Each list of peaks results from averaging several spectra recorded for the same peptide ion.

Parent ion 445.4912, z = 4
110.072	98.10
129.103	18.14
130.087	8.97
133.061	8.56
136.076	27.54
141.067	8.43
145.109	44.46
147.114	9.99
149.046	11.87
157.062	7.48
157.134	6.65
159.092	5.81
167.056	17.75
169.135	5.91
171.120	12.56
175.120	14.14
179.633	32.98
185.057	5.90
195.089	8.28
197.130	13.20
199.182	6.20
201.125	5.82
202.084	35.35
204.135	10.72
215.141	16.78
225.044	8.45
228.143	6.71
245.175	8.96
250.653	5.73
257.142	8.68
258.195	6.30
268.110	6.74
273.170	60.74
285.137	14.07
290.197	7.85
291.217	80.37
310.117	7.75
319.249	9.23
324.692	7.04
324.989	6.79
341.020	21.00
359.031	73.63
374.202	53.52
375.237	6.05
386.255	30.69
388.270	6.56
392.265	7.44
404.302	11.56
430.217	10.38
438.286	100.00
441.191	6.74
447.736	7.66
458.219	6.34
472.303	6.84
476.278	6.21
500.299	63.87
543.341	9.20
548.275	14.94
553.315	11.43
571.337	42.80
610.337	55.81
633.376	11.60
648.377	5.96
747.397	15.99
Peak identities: y(1) 291.217 | y(2) 438.286 | y(3) 553.315 | y(4) 610.337 | y(5) 747.397 | y(5)^2 374.202 | y(6)^2 447.736 | y(8)^2 548.275 | b(1) 273.170 | b(2) 386.255 | b(3) 500.299 | b(4) 571.337 | a(1) 245.175 | a(3) 472.303 | a(4) 543.341 | internal HG 195.089 | internal LS 201.125 | internal SN 202.084 | internal FH-CO 257.142 | internal FH 285.137 | internal HGD 310.117 | imm(H) 110.072 | intact tag 145.109
Peptide candidates:
- (+144.10)-QINALSNFHGDFK(+144.10): confident
Chemical formula: C75[13C]6H123N21[15N]2O22
Theoretical neutral mass: 1777.9355 Da
Bond coverage: 11 of 12

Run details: Species of origin: Plasmodium falciparum. MS2 fragmentation method: HCD.